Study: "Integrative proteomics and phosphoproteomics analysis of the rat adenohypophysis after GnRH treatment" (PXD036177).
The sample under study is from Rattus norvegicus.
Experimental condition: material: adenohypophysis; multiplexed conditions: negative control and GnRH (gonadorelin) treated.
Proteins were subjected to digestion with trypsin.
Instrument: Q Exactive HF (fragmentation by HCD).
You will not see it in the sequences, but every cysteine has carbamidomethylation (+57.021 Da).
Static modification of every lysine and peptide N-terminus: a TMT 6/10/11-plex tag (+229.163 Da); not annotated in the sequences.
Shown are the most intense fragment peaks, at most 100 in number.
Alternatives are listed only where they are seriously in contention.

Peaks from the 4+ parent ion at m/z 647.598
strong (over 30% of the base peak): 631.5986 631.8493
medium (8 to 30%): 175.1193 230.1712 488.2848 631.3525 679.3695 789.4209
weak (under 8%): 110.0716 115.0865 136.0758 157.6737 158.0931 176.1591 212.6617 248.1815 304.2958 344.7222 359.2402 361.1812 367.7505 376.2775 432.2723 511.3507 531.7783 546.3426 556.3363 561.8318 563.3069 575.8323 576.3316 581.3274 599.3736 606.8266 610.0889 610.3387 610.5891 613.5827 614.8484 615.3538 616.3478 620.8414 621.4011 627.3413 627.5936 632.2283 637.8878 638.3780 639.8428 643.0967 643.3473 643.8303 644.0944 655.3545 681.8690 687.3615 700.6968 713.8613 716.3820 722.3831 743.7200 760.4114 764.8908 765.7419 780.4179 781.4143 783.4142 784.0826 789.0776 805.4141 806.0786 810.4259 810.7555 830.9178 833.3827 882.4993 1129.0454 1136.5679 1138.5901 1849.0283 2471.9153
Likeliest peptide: FKEGTEM(+15.99)ENSKDELAR
P(correct): 0.90
Not ruled out: nothing close
Chemical formula: C102[13C]12H186N25[15N]3O37S | Calculated mass: 2586.3568 Da | Matched intensity: 59% | Cleavages seen: 8 of 15 | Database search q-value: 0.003 | Organism: Rattus norvegicus | Residues whose order the peaks leave open: F1-K2, G4-E6, M7-E8, N9-D12
Marked peaks: y1-NH3 158.09, y1 175.12, cleaved tag 230.17, y3 359.24, b2²⁺ 367.75, b3²⁺ 432.27, y4 488.28, b6²⁺ 575.83, b6²⁺ 13C 576.33, y8²⁺ 581.33, parent-CH4SO⁴⁺ 631.60, parent-CH4SO⁴⁺ 13C 631.85, parent-H2O⁴⁺ 643.10, parent-NH3⁴⁺ 643.35, b12³⁺ 700.70, b8²⁺ 713.86, b13³⁺ 743.72, b14³⁺ 781.41, b10-H2O²⁺ 805.41